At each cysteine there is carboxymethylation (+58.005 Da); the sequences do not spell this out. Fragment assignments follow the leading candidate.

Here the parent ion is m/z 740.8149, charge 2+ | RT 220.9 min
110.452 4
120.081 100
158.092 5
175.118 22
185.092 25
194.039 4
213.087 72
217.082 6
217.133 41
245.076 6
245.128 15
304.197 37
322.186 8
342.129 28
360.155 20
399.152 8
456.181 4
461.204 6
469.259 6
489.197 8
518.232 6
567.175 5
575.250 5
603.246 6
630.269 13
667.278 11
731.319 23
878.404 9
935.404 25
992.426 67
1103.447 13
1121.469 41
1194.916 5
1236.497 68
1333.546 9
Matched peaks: y1+ at 175.118 | y2+ at 322.186 | y3+ at 469.259 | y4+ at 630.269 | y5+ at 731.319 | y7+ at 935.404 | y8+ at 992.426 | y9+ at 1121.469 | y10+ at 1236.497 | y11+ at 1333.546 | y11++ at 667.278 | b2+ at 245.128 | b3+ at 360.155 | b4+ at 489.197 | y1-NH3+ at 158.092 | a2+ at 217.133 | a4+ at 461.204 | PD-CO internal at 185.092 | PD internal at 213.087 | DE-CO internal at 217.082 | DE internal at 245.076 | PDE internal at 342.129 | PDEG internal at 399.152 | immonium F at 120.081
Plausible peptides:
- FPDEGGFTCFFR, very strong
PTMs: only the fixed ones; Elemental formula: C69H89N15O20S; Theoretical neutral mass: 1479.6129 Da; Precursor mass error: +1.6 ppm; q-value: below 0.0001; From protein: Myelin-oligodendrocyte glycoprotein (MOG, Q29ZQ1); Residues: 117-128; Taxon: Callithrix jacchus; Neutral mass: 1479.615 Da

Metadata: The study covers Callithrix jacchus and Mus musculus. The study tracks how the protein composition of the postsynaptic density changes during brain development in mice (2 to 12 weeks) and common marmosets (0 to 24 months) using label-free proteomics of purified postsynaptic density fractions. This dataset holds a single marmoset brain run, so it supports no within-dataset comparison. Recorded for this sample: health: normal; time: adult; extract: postsynaptic density fraction. Proteolytic enzyme: trypsin. Acquisition: HCD on Q Exactive HF-X.